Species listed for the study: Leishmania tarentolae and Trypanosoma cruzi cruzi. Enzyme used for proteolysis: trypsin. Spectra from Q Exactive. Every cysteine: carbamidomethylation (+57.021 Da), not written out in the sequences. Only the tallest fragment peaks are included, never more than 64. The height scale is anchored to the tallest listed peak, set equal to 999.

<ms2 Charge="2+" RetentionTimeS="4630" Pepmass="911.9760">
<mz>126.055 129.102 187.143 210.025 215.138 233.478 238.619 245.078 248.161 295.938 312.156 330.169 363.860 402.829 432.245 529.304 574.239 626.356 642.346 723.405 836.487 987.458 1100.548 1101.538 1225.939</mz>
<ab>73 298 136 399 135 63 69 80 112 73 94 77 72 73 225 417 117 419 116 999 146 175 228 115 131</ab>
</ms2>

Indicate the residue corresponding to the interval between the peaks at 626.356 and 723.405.
The separation is 97.049, consistent with proline (P) at residue mass 97.053.

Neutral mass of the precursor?
1821.937 Da, found by subtracting 1.00728 from the m/z and multiplying the difference by 2.

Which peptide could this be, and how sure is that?
#1 LTDEN[+0.9840]GDKILPPPPSTK - fairly high

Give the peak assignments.
129.102  y1-H2O
187.143  a2
215.138  b2
245.078  internal DE
248.161  y2
312.156  b3-H2O
330.169  b3
432.245  y4
529.304  y5
574.239  b5
626.356  y6
723.405  y7
836.487  y8
987.458  b9
1100.548  b10

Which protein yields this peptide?
Phosphatidylethanolamine-binding protein (LtaPh_3218800, A0A640KQW7, Leishmania tarentolae), residues 233 to 249.

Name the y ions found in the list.
y2, y4, y5, y6, y7 and y8.

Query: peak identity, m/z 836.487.
m/z 836.487 is assigned as y8, that is, the last 8 residues (LPPPPSTK), charge 1+.